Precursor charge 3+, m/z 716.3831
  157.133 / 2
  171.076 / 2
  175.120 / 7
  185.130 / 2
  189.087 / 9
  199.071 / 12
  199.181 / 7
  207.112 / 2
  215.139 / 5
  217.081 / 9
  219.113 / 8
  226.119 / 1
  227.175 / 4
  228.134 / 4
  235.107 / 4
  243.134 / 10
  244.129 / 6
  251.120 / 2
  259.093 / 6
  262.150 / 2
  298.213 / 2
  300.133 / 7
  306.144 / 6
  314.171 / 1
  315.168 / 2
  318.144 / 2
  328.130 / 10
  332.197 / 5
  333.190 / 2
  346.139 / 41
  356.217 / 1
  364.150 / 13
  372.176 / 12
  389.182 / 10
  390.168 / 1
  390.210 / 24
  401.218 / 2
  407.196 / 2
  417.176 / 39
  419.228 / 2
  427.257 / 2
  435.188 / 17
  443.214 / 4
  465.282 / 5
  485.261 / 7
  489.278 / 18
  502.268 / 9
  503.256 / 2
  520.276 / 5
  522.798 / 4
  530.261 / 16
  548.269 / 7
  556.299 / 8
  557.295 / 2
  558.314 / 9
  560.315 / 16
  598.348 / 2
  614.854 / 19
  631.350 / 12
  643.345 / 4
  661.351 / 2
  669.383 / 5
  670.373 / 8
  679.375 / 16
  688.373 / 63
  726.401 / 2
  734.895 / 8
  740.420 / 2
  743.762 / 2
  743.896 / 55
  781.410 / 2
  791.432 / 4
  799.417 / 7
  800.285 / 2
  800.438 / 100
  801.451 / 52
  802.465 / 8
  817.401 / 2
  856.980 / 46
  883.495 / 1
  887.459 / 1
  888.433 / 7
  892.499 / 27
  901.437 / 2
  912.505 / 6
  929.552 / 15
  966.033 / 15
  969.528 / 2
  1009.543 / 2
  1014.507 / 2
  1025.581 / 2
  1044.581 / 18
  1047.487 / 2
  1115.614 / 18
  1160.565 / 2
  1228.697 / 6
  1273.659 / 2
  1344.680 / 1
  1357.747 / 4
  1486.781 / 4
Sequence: ESFAIIEELADKLGAAVGASR (prob. 99%)
Formula: C94H155N25O32; Precursor mass error: +0.2 ppm; Source protein: Electron transfer flavoprotein subunit alpha (etfA, P38974); Species: Paracoccus denitrificans; Measured neutral mass: 2146.127 Da
Ion assignments:
int. AI-CO	157.133
y1	175.120
int. AI	185.130
a2	189.087
b2-H2O	199.071
int. II-CO	199.181
int. SF-CO	207.112
int. IE-CO	215.139
b2	217.081
int. FA	219.113
int. II	227.175
int. SF	235.107
int. IE	243.134
int. DK	244.129
int. EE	259.093
y2	262.150
int. AII	298.213
int. SFA	306.144
int. ELA	314.171
int. ADK	315.168
int. FAI	332.197
y3	333.190
b3-H2O	346.139
int. IIE	356.217
b3	364.150
int. IEE	372.176
y4	390.210
a4	407.196
b4-H2O	417.176
int. SFAI	419.228
int. AIIE	427.257
b4	435.188
int. EELA	443.214
y10^2	465.282
int. IIEE	485.261
y5	489.278
a5	520.276
y11^2	522.798
b5-H2O	530.261
b5	548.269
y12^2	558.314
y6	560.315
y13^2	614.854
y7	631.350
b6-H2O	643.345
b6	661.351
y8-H2O	670.373
y14^2	679.375
y8	688.373
y15-H2O^2	734.895
y15^2	743.896
y16-H2O^2	791.432
y16^2	800.438
y9	801.451
y17^2	856.980
y18-H2O^2	883.495
y18^2	892.499
b8-H2O	901.437
y10	929.552
y19^2	966.033
y20^2	1009.543
b9-H2O	1014.507
y11	1044.581
y12	1115.614
y13	1228.697
y14	1357.747
y15	1486.781
Likely interfering peptide: GAVFGDALAALLDFSGHEVTR [z=3] - b3 228.134, y9 1047.487, y10 1160.565, y11 1273.659

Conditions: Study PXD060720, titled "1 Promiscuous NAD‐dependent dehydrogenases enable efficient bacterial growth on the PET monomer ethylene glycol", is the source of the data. Organism: Paracoccus denitrificans SD1. Conditions of this sample: material: cells. Proteolysis: trypsin. Fragmentation was carried out by HCD, with Orbitrap Exploris 480 as the instrument.